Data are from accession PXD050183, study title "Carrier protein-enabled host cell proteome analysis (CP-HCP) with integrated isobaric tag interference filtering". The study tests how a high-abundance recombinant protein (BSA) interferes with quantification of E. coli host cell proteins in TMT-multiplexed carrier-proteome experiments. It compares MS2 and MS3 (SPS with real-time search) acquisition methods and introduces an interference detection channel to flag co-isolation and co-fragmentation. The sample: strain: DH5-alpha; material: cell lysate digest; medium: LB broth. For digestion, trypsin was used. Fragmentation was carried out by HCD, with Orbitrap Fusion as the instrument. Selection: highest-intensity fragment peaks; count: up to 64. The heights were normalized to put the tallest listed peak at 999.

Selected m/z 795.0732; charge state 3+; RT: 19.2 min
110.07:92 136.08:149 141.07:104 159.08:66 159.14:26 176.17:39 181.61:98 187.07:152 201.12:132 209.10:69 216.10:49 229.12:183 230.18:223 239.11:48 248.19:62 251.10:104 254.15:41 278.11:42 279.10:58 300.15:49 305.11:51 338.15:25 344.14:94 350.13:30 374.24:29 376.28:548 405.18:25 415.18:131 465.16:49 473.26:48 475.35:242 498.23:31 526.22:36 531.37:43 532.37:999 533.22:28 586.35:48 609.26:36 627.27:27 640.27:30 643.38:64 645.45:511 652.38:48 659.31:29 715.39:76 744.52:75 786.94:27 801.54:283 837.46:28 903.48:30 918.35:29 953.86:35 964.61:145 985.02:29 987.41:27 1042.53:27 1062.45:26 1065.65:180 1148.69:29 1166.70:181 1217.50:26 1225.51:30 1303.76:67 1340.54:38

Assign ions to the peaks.
y_1 376.28 | y_2 475.35 | y_3 532.37 | y_4 645.45 | y_5 744.52 | y_6 801.54 | y_7 964.61 | y_8 1065.65 | y_9 1166.70 | y_10 1303.76 | y_10 2+ 652.38 | y_15 2+ 903.48 | y_16 2+ 985.02 | y_17 2+ 1042.53 | b_2 187.07 | b_3 300.15 | b_4 415.18 | b_11 1217.50 | b_11 2+ 609.26 | y_9-H2O 1148.69 | y_10-H2O 2+ 643.38 | y_13-H2O 2+ 786.94 | y_14-H2O 2+ 837.46 | b_10-H2O 1062.45 | a_2 159.08 | DI-CO internal 201.12 | AH internal 209.10 | NT internal 216.10 | DI internal 229.12 | HT internal 239.11 | DY-CO internal 251.10 | YN internal 278.11 | DY internal 279.10 | EAH internal 338.15 | DID internal 344.14 | immonium H 110.07 | immonium Y 136.08

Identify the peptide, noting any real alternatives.
* ADIDYNTSEAHTTYGVIGVK(tmt) (confidence 0.99)

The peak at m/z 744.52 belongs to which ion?
The peak at m/z 744.52 comes from y_5, that is, the last 5 residues (VIGVK), charge 1+.